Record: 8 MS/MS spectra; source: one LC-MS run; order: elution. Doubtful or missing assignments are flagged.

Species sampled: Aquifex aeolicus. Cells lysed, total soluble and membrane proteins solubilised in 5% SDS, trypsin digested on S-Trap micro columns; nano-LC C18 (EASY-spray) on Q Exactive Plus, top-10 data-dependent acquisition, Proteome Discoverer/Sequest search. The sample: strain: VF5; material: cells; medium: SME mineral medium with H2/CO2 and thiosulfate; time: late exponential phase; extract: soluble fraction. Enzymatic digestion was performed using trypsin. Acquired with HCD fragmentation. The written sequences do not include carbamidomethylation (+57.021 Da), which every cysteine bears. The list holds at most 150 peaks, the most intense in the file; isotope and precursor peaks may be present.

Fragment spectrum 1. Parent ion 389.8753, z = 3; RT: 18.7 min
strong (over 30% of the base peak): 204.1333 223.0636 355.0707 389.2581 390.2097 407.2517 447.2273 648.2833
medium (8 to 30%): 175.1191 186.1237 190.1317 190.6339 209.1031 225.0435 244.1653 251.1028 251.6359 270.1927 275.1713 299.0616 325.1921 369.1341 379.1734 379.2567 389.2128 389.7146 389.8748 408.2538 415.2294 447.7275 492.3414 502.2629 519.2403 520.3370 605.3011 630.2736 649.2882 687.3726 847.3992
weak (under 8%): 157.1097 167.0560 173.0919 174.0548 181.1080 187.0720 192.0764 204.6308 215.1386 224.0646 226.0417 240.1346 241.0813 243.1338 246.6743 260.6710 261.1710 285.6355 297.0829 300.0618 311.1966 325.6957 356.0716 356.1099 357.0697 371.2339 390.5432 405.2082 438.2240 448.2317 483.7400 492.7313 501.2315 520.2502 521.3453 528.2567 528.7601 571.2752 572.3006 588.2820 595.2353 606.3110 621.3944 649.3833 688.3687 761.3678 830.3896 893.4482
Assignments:
b3: 407.2517
b7++: 447.2273
parent+++ iso1: 390.2097
y2: 204.1333
y6: 648.2833
y3: 275.1713
parent+++: 389.8748
b7++ iso1: 447.7275
b5++: 325.1921
b3 iso1: 408.2538
y5: 519.2403
b4: 520.3370
b2: 270.1927
a3: 379.2567
a4: 492.3414
y6 iso1: 649.2882
y6-H2O: 630.2736
y2-H2O: 186.1237
b4++: 260.6710
int IE-CO: 215.1386
b5++ iso1: 325.6957
parent+++ iso2: 390.5432
y7: 761.3678
int IE: 243.1338
b7: 893.4482
y5-H2O: 501.2315
b7-H2O++: 438.2240
b4 iso1: 521.3453
b7++ iso2: 448.2317
b4++ iso1: 261.1710
b5: 649.3833
int DA: 187.0720
Suggested sequence: RLHIEEDAGK [medium, 75%]; alternatively RLHLEEDAGK [very low, 25%]
The sequence fits with Ile and with Leu.

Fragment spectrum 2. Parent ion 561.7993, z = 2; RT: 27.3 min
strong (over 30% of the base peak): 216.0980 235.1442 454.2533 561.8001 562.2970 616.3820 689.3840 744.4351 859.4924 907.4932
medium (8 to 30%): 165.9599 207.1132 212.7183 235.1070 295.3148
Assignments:
parent++: 561.8001
y6: 744.4351
y5: 616.3820
y7++: 454.2533
parent++ iso1: 562.2970
y7: 907.4932
b3: 216.0980
int AY: 235.1070
int AY-CO: 207.1132
Suggested sequence: SGAYQEALKR [fairly high, 90%]
Modified residues: none | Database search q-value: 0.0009 | Source protein: Glutamate racemase (murI, O66662) | Species: Aquifex aeolicus | Order not fixed by the main ion series: S1-A3, E6-R10

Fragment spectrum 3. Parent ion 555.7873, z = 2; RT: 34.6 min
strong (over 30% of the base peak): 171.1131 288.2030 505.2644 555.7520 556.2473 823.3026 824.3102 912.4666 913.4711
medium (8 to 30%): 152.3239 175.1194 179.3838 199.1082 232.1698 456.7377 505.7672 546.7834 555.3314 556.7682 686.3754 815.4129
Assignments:
y7: 912.4666
y8++: 505.2644
a2: 171.1131
y7 iso1: 913.4711
y8++ iso1: 505.7672
b2: 199.1082
y5: 686.3754
y1: 175.1194
y7++: 456.7377
y6: 815.4129
parent-H2O++: 546.7834
Suggested sequence: TPPEHFQVR [high, 99%]
Modified residues: none | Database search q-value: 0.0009 | Source protein: Rhodanese domain-containing protein (aq_477, O66774) | Species: Aquifex aeolicus | Order not fixed by the main ion series: H5-V8

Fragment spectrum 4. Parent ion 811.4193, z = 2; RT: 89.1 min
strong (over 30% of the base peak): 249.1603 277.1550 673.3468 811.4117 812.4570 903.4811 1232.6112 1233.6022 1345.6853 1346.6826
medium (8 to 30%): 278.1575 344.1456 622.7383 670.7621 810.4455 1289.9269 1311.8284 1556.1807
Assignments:
a2: 249.1603
y11: 1232.6112
b2: 277.1550
y12: 1345.6853
y12 iso1: 1346.6826
y8: 903.4811
y12++: 673.3468
int IDD: 344.1456
b2 iso1: 278.1575
Suggested sequence: IYIDDVEIEAEKGK [low, 60%]

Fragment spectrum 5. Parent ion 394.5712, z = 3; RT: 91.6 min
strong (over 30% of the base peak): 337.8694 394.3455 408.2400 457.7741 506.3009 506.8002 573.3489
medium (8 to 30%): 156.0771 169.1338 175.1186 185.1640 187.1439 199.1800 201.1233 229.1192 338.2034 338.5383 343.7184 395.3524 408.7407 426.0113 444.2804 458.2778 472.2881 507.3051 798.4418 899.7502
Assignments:
y8++: 506.3009
y8+++: 337.8694
y7++: 457.7741
y8++ iso1: 506.8002
y6++: 408.2400
y8+++ iso1: 338.2034
y7++ iso1: 458.2778
y8++ iso2: 507.3051
y1: 175.1186
int VE-CO: 201.1233
y6++ iso1: 408.7407
y6-NH3: 798.4418
y5++: 343.7184
y8+++ iso2: 338.5383
int VE: 229.1192
Suggested sequence: GLPVEEILRR [high, 99%]
Modified residues: none | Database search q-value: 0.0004 | Source protein: Small ribosomal subunit protein uS5 (rpsE, O67563) | Species: Aquifex aeolicus | Order not fixed by the main ion series: G1-L2, E6-R9

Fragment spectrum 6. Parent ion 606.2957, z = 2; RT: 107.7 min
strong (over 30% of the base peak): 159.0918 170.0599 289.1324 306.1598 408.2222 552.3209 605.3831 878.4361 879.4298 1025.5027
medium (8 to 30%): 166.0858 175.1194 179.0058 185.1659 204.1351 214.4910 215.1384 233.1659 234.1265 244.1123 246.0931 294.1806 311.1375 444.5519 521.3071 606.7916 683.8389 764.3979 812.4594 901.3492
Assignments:
imm W: 159.0918
y7: 878.4361
a2: 306.1598
y3: 408.2222
y8: 1025.5027
y4: 521.3071
y6: 764.3979
y2: 294.1806
Suggested sequence: WFNQDINFK [high, 99%]
Modified residues: none | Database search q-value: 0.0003 | Source protein: Reverse gyrase 1 (rgy1, O67037) | Species: Aquifex aeolicus | Order not fixed by the main ion series: Q4-D5, F8-K9

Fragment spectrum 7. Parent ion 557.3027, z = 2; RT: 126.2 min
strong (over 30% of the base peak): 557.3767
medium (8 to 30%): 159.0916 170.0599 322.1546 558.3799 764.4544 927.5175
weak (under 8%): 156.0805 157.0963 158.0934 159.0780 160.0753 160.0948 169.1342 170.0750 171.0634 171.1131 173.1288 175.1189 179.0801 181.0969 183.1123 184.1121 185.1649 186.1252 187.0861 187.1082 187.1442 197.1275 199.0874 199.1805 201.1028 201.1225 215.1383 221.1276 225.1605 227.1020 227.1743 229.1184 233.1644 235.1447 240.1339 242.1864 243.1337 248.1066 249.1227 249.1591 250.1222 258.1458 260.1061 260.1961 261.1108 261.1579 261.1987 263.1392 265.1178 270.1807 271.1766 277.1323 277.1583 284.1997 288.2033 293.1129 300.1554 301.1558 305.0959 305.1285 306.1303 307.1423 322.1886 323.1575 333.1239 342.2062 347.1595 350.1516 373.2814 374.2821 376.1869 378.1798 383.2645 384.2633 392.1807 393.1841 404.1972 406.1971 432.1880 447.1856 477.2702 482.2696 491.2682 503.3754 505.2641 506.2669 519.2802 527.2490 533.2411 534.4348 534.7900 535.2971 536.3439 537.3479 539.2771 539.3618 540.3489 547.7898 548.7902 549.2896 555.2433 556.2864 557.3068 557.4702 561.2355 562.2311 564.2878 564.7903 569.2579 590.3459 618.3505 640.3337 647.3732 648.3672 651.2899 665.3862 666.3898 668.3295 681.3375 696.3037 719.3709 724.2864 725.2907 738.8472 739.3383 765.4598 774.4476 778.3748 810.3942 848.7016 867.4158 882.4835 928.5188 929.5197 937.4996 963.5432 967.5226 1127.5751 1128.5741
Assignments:
imm W: 159.0916
y6: 764.4544
a2: 322.1546
y7: 927.5175
int YVE: 392.1807
y2: 260.1961
y7 iso1: 928.5188
y6 iso1: 765.4598
y4: 536.3439
y5: 665.3862
int VEYI: 505.2641
y3: 373.2814
b2: 350.1516
int YVEY: 555.2433
y5-H2O: 647.3732
int EYI: 406.1971
parent-NH3++: 548.7902
a2 iso1: 323.1575
y5 iso1: 666.3898
imm W iso1: 160.0948
int YVE iso1: 393.1841
parent-NH3++ iso1: 549.2896
y4 iso1: 537.3479
int VEYI iso1: 506.2669
y2 iso1: 261.1987
y2-H2O: 242.1864
int EYIL: 519.2802
y7 iso2: 929.5197
y3 iso1: 374.2821
Suggested sequence: WYVEYILK [high, 99%]
Modified residues: none | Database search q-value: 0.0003 | Source protein: Metallophosphoesterase TT1561-like domain-containing protein (aq_1956, O67769) | Species: Aquifex aeolicus | Order not fixed by the main ion series: L7-K8

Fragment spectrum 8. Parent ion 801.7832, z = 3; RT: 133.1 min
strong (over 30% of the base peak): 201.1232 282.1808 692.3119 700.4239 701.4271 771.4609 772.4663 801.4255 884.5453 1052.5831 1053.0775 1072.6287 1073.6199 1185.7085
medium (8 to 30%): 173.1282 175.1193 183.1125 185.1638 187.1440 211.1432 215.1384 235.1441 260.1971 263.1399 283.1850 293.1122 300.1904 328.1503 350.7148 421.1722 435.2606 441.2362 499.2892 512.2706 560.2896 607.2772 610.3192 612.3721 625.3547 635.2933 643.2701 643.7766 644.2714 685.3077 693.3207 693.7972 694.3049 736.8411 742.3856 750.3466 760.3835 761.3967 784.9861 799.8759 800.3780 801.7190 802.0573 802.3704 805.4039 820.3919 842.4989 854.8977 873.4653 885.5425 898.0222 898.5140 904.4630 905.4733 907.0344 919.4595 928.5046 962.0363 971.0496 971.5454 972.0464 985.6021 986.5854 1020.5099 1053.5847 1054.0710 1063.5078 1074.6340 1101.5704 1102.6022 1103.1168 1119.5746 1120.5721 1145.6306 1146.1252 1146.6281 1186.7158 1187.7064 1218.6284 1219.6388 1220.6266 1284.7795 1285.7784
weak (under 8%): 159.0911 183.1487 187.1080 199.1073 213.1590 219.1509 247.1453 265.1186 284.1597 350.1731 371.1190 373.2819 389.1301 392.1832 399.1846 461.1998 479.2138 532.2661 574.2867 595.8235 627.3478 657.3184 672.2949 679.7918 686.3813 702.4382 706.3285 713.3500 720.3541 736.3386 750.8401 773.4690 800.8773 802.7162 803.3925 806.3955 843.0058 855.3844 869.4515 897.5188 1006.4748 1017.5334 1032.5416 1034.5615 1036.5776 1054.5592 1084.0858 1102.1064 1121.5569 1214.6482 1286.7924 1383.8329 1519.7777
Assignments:
y6: 700.4239
y7: 771.4609
y10: 1072.6287
b3-H2O: 282.1808
y19++ iso1: 1053.0775
y8: 884.5453
y6 iso1: 701.4271
b2: 201.1232
y7 iso1: 772.4663
y11: 1185.7085
y19++: 1052.5831
b10-H2O: 1101.5704
y19++ iso2: 1053.5847
y11 iso1: 1186.7158
b10: 1119.5746
y9: 985.6021
int PTEL: 441.2362
y21++ iso1: 1146.1252
b3: 300.1904
a2: 173.1282
y17-NH3++: 898.0222
y21++: 1145.6306
b11: 1218.6284
y12: 1284.7795
y18++: 971.0496
y8 iso1: 885.5425
y12 iso1: 1285.7784
y18++ iso1: 971.5454
int YE: 293.1122
b11 iso1: 1219.6388
y3++: 187.1440
b2-H2O: 183.1125
y18++ iso2: 972.0464
int PTE: 328.1503
int YEQ: 421.1722
y21++ iso2: 1146.6281
y16++: 842.4989
y2: 260.1971
int VL-CO: 185.1638
b3-H2O iso1: 283.1850
int VY: 263.1399
y6++: 350.7148
b10 iso1: 1120.5721
int VY-CO: 235.1441
y15++: 784.9861
b10++: 560.2896
y18-H2O++: 962.0363
b9: 1020.5099
int TI: 215.1384
y16++ iso1: 843.0058
int PT: 199.1073
y20++: 1102.1064
y3: 373.2819
int SVYE: 479.2138
int VL: 213.1590
y12 iso2: 1286.7924
b6: 720.3541
b14: 1519.7777
int SV: 187.1080
b5-H2O: 574.2867
y7 iso2: 773.4690
int SVY: 350.1731
int YE-CO: 265.1186
int VYE: 392.1832
y17-H2O++: 897.5188
int APTE: 399.1846
y13: 1383.8329
Suggested sequence: ISVYEQDGKVVLSTIAPTELLK [high, 99%]
Modified residues: none | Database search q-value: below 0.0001 | Source protein: DUF302 domain-containing protein (aq_598, O66857) | Species: Aquifex aeolicus | Order not fixed by the main ion series: E5-Q6, G8-K9, P17-E19, L21-K22